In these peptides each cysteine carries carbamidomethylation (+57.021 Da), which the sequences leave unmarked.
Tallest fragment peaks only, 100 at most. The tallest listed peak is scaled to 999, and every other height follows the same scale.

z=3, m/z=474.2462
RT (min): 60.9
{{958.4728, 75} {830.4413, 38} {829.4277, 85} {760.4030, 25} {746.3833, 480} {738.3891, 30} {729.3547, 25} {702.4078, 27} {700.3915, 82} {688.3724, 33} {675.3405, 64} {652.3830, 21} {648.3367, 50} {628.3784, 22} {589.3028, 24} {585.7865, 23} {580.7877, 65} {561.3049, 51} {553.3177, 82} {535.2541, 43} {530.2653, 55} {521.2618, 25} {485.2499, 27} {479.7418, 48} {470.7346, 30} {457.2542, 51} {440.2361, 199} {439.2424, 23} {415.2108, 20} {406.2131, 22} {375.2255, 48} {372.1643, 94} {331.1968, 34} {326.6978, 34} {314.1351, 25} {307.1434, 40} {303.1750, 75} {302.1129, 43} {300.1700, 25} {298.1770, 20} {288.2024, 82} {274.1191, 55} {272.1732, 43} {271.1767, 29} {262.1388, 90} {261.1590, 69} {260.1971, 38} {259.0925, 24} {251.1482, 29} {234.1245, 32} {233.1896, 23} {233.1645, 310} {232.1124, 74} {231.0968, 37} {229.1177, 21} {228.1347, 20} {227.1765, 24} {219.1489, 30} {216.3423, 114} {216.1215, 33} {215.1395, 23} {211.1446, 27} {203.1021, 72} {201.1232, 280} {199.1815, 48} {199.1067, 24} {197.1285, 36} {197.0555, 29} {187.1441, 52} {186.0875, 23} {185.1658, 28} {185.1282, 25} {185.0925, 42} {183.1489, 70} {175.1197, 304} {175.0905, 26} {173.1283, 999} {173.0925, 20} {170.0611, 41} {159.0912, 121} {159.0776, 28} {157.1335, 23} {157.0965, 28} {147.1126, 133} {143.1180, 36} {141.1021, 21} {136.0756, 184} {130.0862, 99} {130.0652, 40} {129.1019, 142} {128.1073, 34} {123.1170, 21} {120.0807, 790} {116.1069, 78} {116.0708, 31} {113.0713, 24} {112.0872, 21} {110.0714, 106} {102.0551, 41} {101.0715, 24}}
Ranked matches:
1. FLTTEEFIHGAR (high, 99%)
Mods: none
Molecular formula: C65H97N17O19
Calculated mass: 1419.7147 Da
Bonds covered: 9 of 11
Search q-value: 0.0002
Order not shown by the fragments: F1-L2, G10-A11
Explained peaks: 102.0551: imm(E), 110.0714: imm(H), 112.0872: imm(R-NH3), 120.0807: imm(F), 175.1197: y1+, 233.1645: a2+, 261.1590: b2+, 303.1750: y3+, 406.2131: y7-H2O++, 440.2361: y4+, 470.7346: y8-H2O++, 479.7418: y8++, 521.2618: y9-H2O++, 530.2653: y9++, 553.3177: y5+, 580.7877: y10++, 700.3915: y6+, 829.4277: y7+, 958.4728: y8+

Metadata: The digest was prepared with trypsin. Measured on Q Exactive HF-X (HCD).